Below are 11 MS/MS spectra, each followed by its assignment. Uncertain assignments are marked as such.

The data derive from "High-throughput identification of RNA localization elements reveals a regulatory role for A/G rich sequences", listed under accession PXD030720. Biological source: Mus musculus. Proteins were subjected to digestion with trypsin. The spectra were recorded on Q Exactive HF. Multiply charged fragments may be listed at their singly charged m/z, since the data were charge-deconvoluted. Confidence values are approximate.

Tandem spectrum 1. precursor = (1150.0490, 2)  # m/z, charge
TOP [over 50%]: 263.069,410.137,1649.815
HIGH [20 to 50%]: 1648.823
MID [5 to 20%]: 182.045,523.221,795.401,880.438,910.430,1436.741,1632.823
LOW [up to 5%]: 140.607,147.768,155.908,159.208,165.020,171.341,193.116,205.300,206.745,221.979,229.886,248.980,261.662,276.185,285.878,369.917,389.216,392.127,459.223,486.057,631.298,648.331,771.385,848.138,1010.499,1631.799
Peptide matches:
1. DM(ox)FLQPDLNSLVDFSTANQK (90%)
PTMs: oxidation on M2; Molecular formula: C100H155N25O35S; Matched intensity: 61%; Bonds covered: 9 of 19; Protein match: Myb-binding protein 1A (Mybbp1a, Q7TPV4)
Peak labels: 389.22 [y3]; 648.33 [y6]; 795.40 [y7]; 910.43 [y8]; 1436.74 [y13]; 1648.82 [y15]; 263.07 [b2]; 410.14 [b3]; 523.22 [b4]; 631.30 [y6-NH3]; 1631.80 [y15-NH3]; 880.44 [y16-NH3++]; 1010.50 [y18-NH3++]; 392.13 [b3-H2O]; 459.22 [b4-CH4SO]

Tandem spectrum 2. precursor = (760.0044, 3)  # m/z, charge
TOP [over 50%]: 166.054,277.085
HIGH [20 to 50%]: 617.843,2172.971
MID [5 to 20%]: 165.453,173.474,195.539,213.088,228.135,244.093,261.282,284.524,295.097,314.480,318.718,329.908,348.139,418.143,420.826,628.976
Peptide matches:
1. LNEGNSAMANGIEKEPEAQEM(ox) (60%)
2. something unlisted (40%)
Peak labels: 166.05 [y1]; 295.10 [y2]; 228.14 [b2]; 277.09 [y2-H2O]; 244.09 [NE internal]

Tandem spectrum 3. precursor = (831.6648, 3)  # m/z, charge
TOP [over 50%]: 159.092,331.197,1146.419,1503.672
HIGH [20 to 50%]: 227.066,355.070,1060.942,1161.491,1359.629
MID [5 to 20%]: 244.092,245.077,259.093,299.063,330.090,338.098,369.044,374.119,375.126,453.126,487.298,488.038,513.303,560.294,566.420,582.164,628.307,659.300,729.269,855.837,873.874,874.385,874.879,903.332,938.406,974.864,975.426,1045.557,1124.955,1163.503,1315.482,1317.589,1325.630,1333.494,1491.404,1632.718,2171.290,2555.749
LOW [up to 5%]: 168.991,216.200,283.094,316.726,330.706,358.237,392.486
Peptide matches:
1. EDEDEENEWGEEEEEQPSKR (90%)
PTMs: none; Molecular formula: C100H145N27O48; Matched intensity: 30%; Bonds covered: 8 of 19; Protein match: Spliceosome associated factor 3, U4/U6 recycling protein (Sart3, Q9JLI8)
Peak labels: 487.30 [y4]; 1317.59 [y11]; 659.30 [y11++]; 1503.67 [y12]; 1632.72 [y13]; 873.87 [y14++]; 938.41 [y15++]; 1124.96 [y18++]; 245.08 [b2]; 374.12 [b3]; 227.07 [b2-H2O]; 159.09 [immonium W]

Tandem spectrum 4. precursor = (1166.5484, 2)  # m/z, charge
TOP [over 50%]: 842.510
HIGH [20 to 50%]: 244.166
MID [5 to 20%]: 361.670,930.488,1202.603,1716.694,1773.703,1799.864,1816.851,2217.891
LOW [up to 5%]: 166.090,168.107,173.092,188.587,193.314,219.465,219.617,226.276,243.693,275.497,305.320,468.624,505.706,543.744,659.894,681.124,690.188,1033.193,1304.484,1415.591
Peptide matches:
1. TAAEGSGGPSTSQGVDAQATSDIPK (60%)
2. something unlisted (40%)
Peak labels: 244.17 [y2]; 930.49 [y9]; 173.09 [b2]

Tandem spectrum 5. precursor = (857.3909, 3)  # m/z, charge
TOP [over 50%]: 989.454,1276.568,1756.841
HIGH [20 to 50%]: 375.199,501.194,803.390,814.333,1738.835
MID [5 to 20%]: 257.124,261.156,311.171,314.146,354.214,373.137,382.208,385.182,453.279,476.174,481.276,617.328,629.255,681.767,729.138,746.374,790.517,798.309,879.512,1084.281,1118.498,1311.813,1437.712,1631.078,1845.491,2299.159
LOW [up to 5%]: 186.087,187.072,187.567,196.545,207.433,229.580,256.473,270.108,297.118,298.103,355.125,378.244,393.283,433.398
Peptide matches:
1. DEQGAQGQPGVGAVGTEGEGEELNGGK (90%)
PTMs: none; Molecular formula: C103H164N32O45; Matched intensity: 77%; Bonds covered: 12 of 26; Protein match: Homeobox protein Rhox5 (Rhox5, P52651)
Peak labels: 261.16 [y3]; 375.20 [y4]; 617.33 [y6]; 746.37 [y7]; 803.39 [y8]; 989.45 [y10]; 1118.50 [y11]; 1276.57 [y13]; 1756.84 [y19]; 373.14 [b3]; 501.19 [b5]; 629.26 [b6]; 814.33 [b8]; 1738.84 [y19-H2O]; 355.13 [b3-H2O]; 186.09 [QG internal]; 187.07 [EG internal]; 257.12 [QGA internal]; 311.17 [PGVG internal]; 314.15 [QGQ internal]; 382.21 [QPGV internal]; 385.18 [QGAQ internal]; 481.28 [PGVGAV internal]

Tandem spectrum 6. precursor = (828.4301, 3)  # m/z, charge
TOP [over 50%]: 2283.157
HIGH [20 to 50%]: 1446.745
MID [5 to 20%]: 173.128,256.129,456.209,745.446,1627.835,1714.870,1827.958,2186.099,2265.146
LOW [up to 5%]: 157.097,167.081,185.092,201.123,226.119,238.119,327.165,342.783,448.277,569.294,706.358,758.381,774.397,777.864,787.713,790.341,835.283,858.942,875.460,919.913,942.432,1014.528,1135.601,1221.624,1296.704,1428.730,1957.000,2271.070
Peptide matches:
1. TVPSAAEISLASAATHTATTQGQAAK (90%)
PTMs: none; Molecular formula: C104H175N31O39; Matched intensity: 76%; Bonds covered: 8 of 25; Protein match: Melanoma-associated antigen D1 (Tro, Q99PW2)
Peak labels: 875.46 [y9]; 1627.84 [y17]; 1714.87 [y18]; 1827.96 [y19]; 1957.00 [y20]; 1014.53 [y21++]; 2186.10 [y23]; 2283.16 [y24]; 201.12 [b2]; 2265.15 [y24-H2O]; 173.13 [a2]; 157.10 [PS-CO internal]; 167.08 [PS-H2O internal]; 185.09 [PS internal]; 238.12 [PSA-H2O internal]; 256.13 [PSA internal]; 327.17 [PSAA internal]; 456.21 [PSAAE internal]; 569.29 [PSAAEI internal]

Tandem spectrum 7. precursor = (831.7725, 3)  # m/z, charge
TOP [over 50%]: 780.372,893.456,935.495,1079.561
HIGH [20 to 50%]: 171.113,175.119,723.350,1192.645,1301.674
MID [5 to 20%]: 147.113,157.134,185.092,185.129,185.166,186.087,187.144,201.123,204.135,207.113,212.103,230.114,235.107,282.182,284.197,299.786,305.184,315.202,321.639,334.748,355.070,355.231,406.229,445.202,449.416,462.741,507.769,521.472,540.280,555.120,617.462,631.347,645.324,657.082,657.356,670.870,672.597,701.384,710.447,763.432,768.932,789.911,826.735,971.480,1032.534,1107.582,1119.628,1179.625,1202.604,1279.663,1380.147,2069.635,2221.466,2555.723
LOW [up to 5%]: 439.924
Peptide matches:
1. VGVNSTVTTTAGNVISVIGSTETTGK (90%)
PTMs: none; Molecular formula: C104H181N29O41; Matched intensity: 52%; Bonds covered: 11 of 25; Protein match: Roquin-2 (Rc3h2, P0C090)
Peak labels: 147.11 [y1]; 204.14 [y2]; 305.18 [y3]; 406.23 [y4]; 723.35 [y7]; 780.37 [y8]; 893.46 [y9]; 1079.56 [y11]; 540.28 [y11++]; 1192.65 [y12]; 657.36 [b7]; 1202.60 [b13]; 1301.67 [b14]; 171.11 [IG internal]; 201.12 [TV internal]; 212.10 [TAG-H2O internal]; 230.11 [TAG internal]

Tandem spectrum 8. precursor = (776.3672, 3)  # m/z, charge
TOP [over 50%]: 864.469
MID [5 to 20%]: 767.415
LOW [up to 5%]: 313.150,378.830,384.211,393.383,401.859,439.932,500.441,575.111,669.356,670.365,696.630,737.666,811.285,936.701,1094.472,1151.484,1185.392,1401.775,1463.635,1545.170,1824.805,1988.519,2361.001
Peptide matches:
1. GGGGPGGGGPGGGGASGGPSQPPGGGGPGIR (60%)
2. something unlisted (40%)
Peak labels: 670.37 [y8]; 767.42 [y9]; 384.21 [y9++]; 864.47 [y10]; 1094.47 [b17]; 1151.48 [b18]; 1463.64 [b21]; 313.15 [PSQ internal]

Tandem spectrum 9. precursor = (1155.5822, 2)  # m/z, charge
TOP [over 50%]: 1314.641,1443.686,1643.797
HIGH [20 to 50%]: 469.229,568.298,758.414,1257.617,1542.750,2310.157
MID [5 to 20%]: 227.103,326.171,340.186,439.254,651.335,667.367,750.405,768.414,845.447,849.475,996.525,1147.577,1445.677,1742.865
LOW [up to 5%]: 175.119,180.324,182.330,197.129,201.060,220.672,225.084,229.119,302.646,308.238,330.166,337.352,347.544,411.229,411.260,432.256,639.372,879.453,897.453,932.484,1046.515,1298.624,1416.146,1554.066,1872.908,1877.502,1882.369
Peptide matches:
1. VPEIEVTVEGPNNSSPQTSAVR (99%)
PTMs: none; Molecular formula: C97H160N28O37; Matched intensity: 91%; Bonds covered: 15 of 21; Protein match: General transcription factor II-I (Gtf2i, Q9ESZ8)
Peak labels: 175.12 [y1]; 432.26 [y4]; 758.41 [y7]; 845.45 [y8]; 932.48 [y9]; 1046.52 [y10]; 1257.62 [y12]; 1314.64 [y13]; 1443.69 [y14]; 1542.75 [y15]; 1643.80 [y16]; 1742.87 [y17]; 197.13 [b2]; 326.17 [b3]; 439.25 [b4]; 568.30 [b5]; 667.37 [b6]; 768.41 [b7]; 996.53 [b9]; 750.41 [b7-H2O]; 849.48 [b8-H2O]; 411.26 [a4]; 639.37 [a6]; 2310.16 [parent]; 227.10 [PE internal]; 229.12 [EV internal]; 330.17 [EVT internal]; 340.19 [PEI internal]; 469.23 [PEIE internal]

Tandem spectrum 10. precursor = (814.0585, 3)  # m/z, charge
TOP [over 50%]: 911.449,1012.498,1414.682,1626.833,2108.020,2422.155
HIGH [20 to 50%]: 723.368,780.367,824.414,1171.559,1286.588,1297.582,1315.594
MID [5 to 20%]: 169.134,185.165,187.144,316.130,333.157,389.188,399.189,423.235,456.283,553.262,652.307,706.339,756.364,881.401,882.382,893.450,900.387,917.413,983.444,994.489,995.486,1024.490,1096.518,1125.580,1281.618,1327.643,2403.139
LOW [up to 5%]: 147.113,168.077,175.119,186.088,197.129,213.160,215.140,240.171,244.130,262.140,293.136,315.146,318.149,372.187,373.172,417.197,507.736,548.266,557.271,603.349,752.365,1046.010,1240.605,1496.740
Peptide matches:
1. QGFPDRESPVSDLTSTGLYQDK (99%)
PTMs: none; Molecular formula: C105H162N28O39; Matched intensity: 50%; Bonds covered: 14 of 21; Protein match: Microtubule-associated protein 1B (Map1b, P14873)
Peak labels: 147.11 [y1]; 262.14 [y2]; 553.26 [y4]; 723.37 [y6]; 824.41 [y7]; 911.45 [y8]; 1012.50 [y9]; 1125.58 [y10]; 1240.61 [y11]; 1327.64 [y12]; 2108.02 [y19]; 752.37 [y20+++]; 186.09 [b2]; 333.16 [b3]; 917.41 [b8]; 507.74 [b9++]; 557.27 [b10++]; 1315.59 [b12]; 244.13 [y2-H2O]; 372.19 [y3-H2O]; 373.17 [y3-NH3]; 706.34 [y6-NH3]; 994.49 [y9-H2O]; 168.08 [b2-H2O]; 315.15 [b3-H2O]; 316.13 [b3-NH3]; 900.39 [b8-NH3]; 1096.52 [b10-NH3]; 548.27 [b10-H2O++]; 1297.58 [b12-H2O]; 756.36 [b14-H2O++]; 169.13 [PV-CO internal]; 187.14 [LT-CO internal]; 197.13 [PV internal]; 215.14 [LT internal]; 399.19 [PVSD internal]; 417.20 [SDLT internal]

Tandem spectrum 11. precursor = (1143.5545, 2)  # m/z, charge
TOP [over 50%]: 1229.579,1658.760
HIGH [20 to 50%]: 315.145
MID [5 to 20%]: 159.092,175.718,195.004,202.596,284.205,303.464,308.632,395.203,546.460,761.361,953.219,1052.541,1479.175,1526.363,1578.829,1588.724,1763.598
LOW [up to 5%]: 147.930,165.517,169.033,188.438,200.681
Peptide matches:
1. WQLTVATEQPELEGPPDGYR (90%)
PTMs: none; Molecular formula: C102H152N26O34; Matched intensity: 63%; Bonds covered: 5 of 19; Protein match: Nucleolar RNA helicase 2 (Ddx21, Q9JIK5)
Peak labels: 395.20 [y3]; 761.36 [y7]; 1229.58 [y11]; 1658.76 [y15]; 315.15 [b2]; 159.09 [immonium W]